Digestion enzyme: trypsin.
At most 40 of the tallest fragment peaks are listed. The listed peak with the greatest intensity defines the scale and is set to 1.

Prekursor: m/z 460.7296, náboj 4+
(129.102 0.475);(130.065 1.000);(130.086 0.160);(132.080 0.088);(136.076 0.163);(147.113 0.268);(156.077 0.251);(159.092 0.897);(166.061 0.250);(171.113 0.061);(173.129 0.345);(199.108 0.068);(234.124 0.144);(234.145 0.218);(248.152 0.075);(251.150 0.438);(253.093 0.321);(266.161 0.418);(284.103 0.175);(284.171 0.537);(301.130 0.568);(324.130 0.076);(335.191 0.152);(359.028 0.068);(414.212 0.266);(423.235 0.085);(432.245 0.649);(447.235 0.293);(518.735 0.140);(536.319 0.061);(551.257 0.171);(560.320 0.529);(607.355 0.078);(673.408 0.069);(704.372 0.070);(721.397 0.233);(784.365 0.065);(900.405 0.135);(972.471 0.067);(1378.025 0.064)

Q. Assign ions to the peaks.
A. {"147.113": "y1 +K", "284.171": "y2 +H", "447.235": "y3 +Y", "560.320": "y4 +L", "673.408": "y5 +L", "253.093": "b2 +HD", "324.130": "b3 +A", "551.257": "b5 +LN", "518.735": "b9^2", "129.102": "y1-18", "130.086": "y1-17", "266.161": "y2-18", "414.212": "internal LYH", "136.076": "Imm-Y"}

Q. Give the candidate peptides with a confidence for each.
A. HDALNHSFNMLLYHK (0.99)
Likely also present: SLNALFTR, charge 2, m/z 461.26; its peaks: y3 423.235, y4 536.319, y5 607.355, y6 721.397